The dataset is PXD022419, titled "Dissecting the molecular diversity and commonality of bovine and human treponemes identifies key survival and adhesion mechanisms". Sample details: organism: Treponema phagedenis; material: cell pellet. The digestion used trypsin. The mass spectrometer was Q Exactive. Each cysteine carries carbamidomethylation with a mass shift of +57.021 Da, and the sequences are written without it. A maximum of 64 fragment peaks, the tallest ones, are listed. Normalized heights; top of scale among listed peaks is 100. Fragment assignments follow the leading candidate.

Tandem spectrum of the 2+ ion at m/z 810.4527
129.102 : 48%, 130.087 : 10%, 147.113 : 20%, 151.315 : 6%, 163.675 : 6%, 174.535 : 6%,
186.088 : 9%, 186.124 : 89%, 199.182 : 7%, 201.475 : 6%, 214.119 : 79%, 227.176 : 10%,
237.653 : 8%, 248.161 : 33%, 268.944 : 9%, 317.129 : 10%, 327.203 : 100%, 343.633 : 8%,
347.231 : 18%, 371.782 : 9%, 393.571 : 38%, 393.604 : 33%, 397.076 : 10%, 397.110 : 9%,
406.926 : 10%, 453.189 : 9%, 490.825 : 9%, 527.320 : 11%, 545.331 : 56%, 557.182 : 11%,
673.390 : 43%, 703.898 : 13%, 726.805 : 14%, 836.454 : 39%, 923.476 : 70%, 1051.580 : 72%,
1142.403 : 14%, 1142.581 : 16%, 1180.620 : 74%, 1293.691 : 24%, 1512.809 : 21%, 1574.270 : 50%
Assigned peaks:
147.113: y1
248.161: y2
347.231: y3
545.331: y5
673.390: y7
836.454: y8
923.476: y9
1051.580: y10
1180.620: y11
703.898: y13²⁺
214.119: b2
327.203: b3
129.102: y1-H2O
130.087: y1-NH3
527.320: y5-H2O
186.124: a2
199.182: int. LL-CO
227.176: int. LL
Call: NVLLEKSYGAPTVTK
Match confidence: 99%
Other possibilities: -
PTMs: none
Theoretical neutral mass: 1618.8930 Da
Mass error: -1.3 ppm
Bonds covered: 11 of 14
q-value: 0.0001
From protein: Chaperonin GroEL (groL, A0A0B7GQ81)